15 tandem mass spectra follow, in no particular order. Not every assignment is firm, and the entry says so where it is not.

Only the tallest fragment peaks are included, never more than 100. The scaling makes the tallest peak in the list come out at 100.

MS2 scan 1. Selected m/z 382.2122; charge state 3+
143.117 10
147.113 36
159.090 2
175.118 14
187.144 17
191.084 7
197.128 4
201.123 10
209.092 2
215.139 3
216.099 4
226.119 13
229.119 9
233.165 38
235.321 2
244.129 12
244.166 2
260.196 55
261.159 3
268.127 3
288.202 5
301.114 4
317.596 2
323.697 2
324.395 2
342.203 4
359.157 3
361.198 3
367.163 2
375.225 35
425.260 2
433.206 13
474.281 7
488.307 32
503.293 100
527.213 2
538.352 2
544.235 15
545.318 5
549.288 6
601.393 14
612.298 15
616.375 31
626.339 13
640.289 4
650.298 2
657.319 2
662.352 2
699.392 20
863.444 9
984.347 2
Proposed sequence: DKN[Deamidated]GQIIDLK
Confidence in the match: high, 98%
Peak labels:
ion	m/z
y2	260.196
y1	147.113
y3	375.225
y4	488.307
b5	544.235
y5	601.393
b2-H2O	226.119
b2	244.129
b6-NH3	640.289
int. IID	342.203
int. N[Deamidated]GQ	301.114
b3	359.157
b6	657.319
b5-NH3	527.213

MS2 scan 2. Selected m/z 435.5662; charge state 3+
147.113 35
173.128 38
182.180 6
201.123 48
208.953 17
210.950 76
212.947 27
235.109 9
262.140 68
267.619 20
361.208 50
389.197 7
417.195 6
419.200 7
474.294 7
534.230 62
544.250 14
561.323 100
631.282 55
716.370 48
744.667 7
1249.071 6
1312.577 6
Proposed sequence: DFRDPISLVDK
Confidence in the match: high, 99%
Peak labels:
ion	m/z
y5	561.323
y2	262.140
b4	534.230
b5	631.282
y3	361.208
int. IS	201.123
int. IS-CO	173.128
y1	147.113
b4++	267.619
a2	235.109
y4	474.294
b3	419.200

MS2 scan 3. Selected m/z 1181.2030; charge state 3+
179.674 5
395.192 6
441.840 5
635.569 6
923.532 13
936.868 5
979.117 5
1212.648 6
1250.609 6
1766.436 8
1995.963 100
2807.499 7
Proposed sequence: WFDFNDSSANPTYPPAEPYESSDPYILVYR with an M+1 precursor
Confidence in the match: low, 60%
Peak labels:
ion	m/z
y17	1995.963
y7	923.532
y10	1212.648
int. PPAE	395.192

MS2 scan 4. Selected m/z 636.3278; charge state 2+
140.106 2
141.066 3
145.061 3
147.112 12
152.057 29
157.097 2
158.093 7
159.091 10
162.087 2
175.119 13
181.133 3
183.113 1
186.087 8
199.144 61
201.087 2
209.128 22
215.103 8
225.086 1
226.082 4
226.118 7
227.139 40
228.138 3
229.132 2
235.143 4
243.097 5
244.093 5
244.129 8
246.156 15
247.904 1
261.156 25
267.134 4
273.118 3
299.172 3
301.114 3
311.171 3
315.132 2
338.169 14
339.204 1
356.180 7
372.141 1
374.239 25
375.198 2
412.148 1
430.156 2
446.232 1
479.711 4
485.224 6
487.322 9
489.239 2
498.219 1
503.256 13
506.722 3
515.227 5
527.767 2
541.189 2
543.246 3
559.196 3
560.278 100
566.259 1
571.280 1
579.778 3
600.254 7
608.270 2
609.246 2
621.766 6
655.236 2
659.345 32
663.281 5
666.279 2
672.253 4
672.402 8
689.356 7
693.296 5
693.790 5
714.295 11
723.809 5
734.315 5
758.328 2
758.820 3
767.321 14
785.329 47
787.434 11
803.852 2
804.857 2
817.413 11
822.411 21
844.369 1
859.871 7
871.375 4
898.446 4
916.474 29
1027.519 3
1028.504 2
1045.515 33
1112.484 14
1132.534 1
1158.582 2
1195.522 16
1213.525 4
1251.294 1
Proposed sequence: [Delta:H(2)C(2)]-LSEEDNAILNK
Confidence in the match: fairly high, 90%
Peak labels:
ion	m/z
a2	199.144
b7	785.329
b2	227.139
y9	1045.515
y8	916.474
y3	374.239
y2	261.156
b2-H2O	209.128
b3-H2O	338.169
b7-H2O	767.321
y1	147.112
y7	787.434
b6	714.295
y4	487.322
int. NA	186.087
y6	672.402
y2-NH3	244.129
b3	356.180
b5	600.254
int. NA-CO	158.093
b4	485.224
int. NAI	299.172
int. DNA	301.114
b1	140.106
int. EDNA	430.156
y10	1132.534

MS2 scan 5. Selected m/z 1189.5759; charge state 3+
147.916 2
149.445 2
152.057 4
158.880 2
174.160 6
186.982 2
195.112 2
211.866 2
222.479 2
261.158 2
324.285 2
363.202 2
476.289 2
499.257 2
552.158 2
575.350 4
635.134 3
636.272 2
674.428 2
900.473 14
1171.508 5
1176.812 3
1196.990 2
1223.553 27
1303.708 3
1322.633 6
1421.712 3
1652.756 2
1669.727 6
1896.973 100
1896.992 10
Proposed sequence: WGNEAGEDLGAAPSATAAPPPALVVPTISSMSSGDNK with an M+1 precursor
Confidence in the match: low, 60%
Peak labels:
ion	m/z
y19	1896.973
y12	1223.553
y18++	900.473
y13	1322.633
b18	1669.727
b12	1171.508
y14	1421.712
b18-NH3	1652.756
int. PSATAA	499.257
int. PPPAL	476.289
int. PP	195.112
y2	261.158
int. APPP	363.202

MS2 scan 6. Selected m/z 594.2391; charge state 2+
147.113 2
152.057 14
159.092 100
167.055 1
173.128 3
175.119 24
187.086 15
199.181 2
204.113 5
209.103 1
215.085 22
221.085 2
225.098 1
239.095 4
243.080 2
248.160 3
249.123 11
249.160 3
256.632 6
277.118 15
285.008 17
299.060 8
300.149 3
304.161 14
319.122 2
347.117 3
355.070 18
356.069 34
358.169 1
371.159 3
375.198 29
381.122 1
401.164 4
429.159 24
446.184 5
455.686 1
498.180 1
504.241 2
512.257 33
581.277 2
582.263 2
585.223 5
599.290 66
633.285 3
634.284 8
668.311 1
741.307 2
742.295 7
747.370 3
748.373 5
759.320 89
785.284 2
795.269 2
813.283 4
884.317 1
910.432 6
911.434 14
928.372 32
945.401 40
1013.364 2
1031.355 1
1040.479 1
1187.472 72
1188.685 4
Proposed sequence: C[Pyro-carbamidomethyl]VWC[Carbamidomethyl]SHAER
Confidence in the match: medium, 75%
Peak labels:
ion	m/z
imm W	159.092
y6	759.320
prec	1187.472
y5	599.290
y7	945.401
y4	512.257
y7-NH3	928.372
y3	375.198
y1	175.119
b3	429.159
a2	215.085
y2	304.161
y6-NH3	742.295
y4++	256.632
int. VWC[Carbamidomethyl]	446.184
a3	401.164
b6	813.283
int. WC[Carbamidomethyl]	347.117
y5++	300.149
y6-H2O++	371.159
a6	785.284
b8	1013.364
y5-NH3	582.263
b2	243.080
int. WC[Carbamidomethyl]-CO	319.122
y5-H2O	581.277
y6-H2O	741.307
b6-H2O	795.269
b7	884.317
int. HA	209.103
b8-H2O++	498.180
int. SH	225.098
y3-NH3	358.169

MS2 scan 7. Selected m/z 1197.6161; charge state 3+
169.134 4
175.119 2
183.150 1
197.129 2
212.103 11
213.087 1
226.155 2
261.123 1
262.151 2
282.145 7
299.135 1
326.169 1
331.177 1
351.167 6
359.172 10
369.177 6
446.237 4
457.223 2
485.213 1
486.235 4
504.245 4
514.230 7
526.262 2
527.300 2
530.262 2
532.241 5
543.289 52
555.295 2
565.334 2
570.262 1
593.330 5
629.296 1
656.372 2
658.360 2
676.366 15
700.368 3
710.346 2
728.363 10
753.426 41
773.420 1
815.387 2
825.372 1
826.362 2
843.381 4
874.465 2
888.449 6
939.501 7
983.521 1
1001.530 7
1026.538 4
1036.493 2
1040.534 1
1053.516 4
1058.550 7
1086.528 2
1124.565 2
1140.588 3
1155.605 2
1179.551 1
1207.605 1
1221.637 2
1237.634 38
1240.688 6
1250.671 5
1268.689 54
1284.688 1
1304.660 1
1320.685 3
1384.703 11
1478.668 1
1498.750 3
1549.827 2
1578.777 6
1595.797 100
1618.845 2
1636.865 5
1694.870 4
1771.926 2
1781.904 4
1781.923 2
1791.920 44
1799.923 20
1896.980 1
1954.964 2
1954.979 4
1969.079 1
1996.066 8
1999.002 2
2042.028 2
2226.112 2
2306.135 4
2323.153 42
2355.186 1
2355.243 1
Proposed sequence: no confident match

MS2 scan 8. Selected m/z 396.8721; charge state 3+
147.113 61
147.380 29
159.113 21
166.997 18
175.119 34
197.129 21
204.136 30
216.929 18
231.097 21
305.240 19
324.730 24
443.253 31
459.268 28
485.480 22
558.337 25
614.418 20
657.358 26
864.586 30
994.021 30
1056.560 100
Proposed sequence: MGWRPGEGLGK with an M+1 precursor
Confidence in the match: high, 99%
Peak labels:
ion	m/z
y10	1056.560
y1	147.113
y2	204.136
y7	657.358
y3++	159.113

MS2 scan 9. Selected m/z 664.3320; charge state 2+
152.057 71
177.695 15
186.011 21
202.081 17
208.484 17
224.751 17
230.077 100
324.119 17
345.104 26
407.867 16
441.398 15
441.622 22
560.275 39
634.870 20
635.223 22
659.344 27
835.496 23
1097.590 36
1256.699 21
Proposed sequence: NDDFGYLELLK with an M+1 precursor
Confidence in the match: low, 60%
Peak labels:
ion	m/z
b2	230.077
y9	1097.590
b3	345.104
y7	835.496
a2	202.081

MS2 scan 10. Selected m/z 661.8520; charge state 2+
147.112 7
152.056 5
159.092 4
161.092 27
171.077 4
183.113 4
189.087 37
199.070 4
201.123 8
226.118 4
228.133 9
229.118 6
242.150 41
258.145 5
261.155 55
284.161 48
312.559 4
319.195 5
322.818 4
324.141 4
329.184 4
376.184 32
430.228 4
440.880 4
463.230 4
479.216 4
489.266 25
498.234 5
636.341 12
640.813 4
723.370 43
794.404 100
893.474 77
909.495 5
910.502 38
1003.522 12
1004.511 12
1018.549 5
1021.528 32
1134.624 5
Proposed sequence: TSIQVASFLN[Deamidated]NK
Confidence in the match: fairly high, 95%
Peak labels:
ion	m/z
y7	794.404
y8	893.474
y2	261.155
b3-H2O	284.161
y6	723.370
int. IQ	242.150
b2	189.087
y3	376.184
y9	1021.528
a2	161.092
y4	489.266
y9-NH3	1004.511
y9-H2O	1003.522
y5	636.341
int. QV	228.133
int. SI	201.123
y1	147.112
int. LN[Deamidated]	229.118
y10	1134.624
int. VAS	258.145
b4	430.228
int. SI-H2O	183.113
b2-H2O	171.077
int. SIQ	329.184

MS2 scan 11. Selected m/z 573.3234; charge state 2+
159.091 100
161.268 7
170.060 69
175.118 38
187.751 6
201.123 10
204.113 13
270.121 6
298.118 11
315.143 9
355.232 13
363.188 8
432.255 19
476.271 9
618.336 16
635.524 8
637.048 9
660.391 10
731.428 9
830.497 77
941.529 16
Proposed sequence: WQVALALSEK with an M+1 precursor
Confidence in the match: high, 99%
Peak labels:
ion	m/z
imm W	159.091
y8	830.497
y9-NH3	941.529
int. VALA	355.232
b2-NH3	298.118
y6	660.391
int. LS	201.123
y7	731.428
y4	476.271
b2	315.143
y3	363.188

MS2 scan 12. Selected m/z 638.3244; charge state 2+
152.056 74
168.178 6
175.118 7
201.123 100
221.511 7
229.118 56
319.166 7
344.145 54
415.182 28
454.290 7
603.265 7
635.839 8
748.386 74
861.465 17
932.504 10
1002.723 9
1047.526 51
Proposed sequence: DLDAISTQLGDK
Confidence in the match: fairly high, 90%
Peak labels:
ion	m/z
a2	201.123
y7	748.386
b2	229.118
b3	344.145
y10	1047.526
b4	415.182
y8	861.465
y9	932.504

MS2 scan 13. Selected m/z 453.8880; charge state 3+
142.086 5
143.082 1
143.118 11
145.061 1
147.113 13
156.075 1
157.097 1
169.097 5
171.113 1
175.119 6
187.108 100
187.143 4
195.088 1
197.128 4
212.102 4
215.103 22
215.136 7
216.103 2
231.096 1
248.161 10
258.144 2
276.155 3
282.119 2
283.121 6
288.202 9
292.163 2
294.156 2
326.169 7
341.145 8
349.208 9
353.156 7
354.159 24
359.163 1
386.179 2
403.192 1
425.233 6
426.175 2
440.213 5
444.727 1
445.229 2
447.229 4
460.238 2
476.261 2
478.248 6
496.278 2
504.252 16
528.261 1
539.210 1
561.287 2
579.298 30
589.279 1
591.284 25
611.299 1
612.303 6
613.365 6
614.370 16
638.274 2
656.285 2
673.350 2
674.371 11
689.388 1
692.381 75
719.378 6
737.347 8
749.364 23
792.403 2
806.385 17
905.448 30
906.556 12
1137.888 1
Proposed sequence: PNEVSEISGANSR
Confidence in the match: fairly high, 90%
Peak labels:
ion	m/z
y6	591.284
y5	504.252
b3	341.145
y1	175.119
b4	440.213
y4	447.229
b2	212.102
b6-H2O	638.274
b6	656.285
y3-NH3	359.163

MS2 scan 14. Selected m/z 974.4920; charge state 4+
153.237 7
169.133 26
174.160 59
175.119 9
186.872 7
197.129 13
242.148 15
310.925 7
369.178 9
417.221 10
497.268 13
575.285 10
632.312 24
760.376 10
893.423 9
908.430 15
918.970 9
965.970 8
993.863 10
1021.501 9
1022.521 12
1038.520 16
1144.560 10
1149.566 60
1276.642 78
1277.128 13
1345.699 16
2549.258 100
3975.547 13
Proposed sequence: AVSAHGEQQLQPVPGVN[Deamidated]GVDLNAVLQQQQQQSQNQR
Confidence in the match: low, 60%
Not ruled out: AVSAHGEQQLQPVPGVNGVDLN[Deamidated]AVLQQQQQQSQNQR - very low, 10%; AVSAHGEQQLQPVPGVNGVDLNAVLQQQQQQSQNQR with an M+1 precursor - very low, 5%
Deamidation and a 13C precursor both add about 1 Da.
Peak labels (best match):
ion	m/z
b11	1149.566
y5	632.312
b13	1345.699
b9	908.430
y3	417.221
y6	760.376
b11++	575.285
y9	1144.560
b10	1021.501
y1	175.119
int. PGVN[Deamidated]	369.178

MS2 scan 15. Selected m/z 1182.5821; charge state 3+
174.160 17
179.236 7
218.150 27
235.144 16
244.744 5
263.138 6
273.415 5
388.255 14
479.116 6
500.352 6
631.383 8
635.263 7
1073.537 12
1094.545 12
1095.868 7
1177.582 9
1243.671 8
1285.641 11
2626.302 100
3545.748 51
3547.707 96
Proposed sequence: VYTSNNQLGGPEVMFRN[Deamidated]GVTHAVVDNDLEGIAK
Confidence in the match: low, 55%
Peak labels:
ion	m/z
y25	2626.302
prec	3545.748
y2	218.150
a2	235.144
y4	388.255
y10	1073.537
y12	1243.671
b2	263.138

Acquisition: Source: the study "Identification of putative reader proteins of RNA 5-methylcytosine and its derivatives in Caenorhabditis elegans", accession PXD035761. The sample was prepared from Caenorhabditis elegans. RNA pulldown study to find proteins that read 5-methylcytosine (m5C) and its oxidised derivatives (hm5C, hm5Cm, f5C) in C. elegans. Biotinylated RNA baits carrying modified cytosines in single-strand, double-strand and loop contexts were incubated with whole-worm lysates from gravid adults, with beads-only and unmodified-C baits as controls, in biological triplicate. Proteins were digested with trypsin. For these measurements the instrument was Q Exactive. Peaks come from MaxQuant's processed lists, in which most multiply charged fragments are given as 1+.